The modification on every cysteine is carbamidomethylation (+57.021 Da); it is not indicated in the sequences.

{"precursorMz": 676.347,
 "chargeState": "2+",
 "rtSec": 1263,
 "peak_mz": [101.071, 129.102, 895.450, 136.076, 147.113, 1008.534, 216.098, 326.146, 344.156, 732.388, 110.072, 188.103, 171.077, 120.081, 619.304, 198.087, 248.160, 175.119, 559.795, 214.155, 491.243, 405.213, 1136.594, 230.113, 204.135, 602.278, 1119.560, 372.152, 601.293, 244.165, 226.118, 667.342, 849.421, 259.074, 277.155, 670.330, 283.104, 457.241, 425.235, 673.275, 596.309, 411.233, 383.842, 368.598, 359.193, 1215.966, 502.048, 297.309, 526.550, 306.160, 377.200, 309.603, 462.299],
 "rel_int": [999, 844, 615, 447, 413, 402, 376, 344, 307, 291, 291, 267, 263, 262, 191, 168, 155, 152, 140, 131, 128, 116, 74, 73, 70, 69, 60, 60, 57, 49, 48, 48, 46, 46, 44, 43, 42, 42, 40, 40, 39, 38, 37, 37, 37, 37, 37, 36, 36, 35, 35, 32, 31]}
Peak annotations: {"147.113": "y1", "248.160": "y2", "377.200": "y3", "491.243": "y4", "619.304": "y5", "732.388": "y6", "895.450": "y7", "1008.534": "y8", "1136.594": "y9", "216.098": "b2", "344.156": "b3", "457.241": "b4", "129.102": "y1-18", "359.193": "y3-18", "601.293": "y5-18", "602.278": "y5-17", "1119.560": "y9-17", "559.795": "y9-18^2+", "198.087": "b2-18", "326.146": "b3-18", "188.103": "a2", "667.342": "parent-18^2+", "230.113": "internal-TQ", "277.155": "internal-IY", "372.152": "internal-QNE", "405.213": "internal-QIY", "101.071": "imm(Q)", "136.076": "imm(Y)"}
Candidates:
- NTQIYIQNETK [almost certain]
Elemental formula: C58H94N16O21
Monoisotopic mass: 1350.6779 Da
Backbone bonds with an ion: 9 of 10
Measured neutral mass: 1350.679 Da
Order not shown by the fragments: N1-T2

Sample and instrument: The sample was digested using trypsin. Instrument used: Q Exactive HF.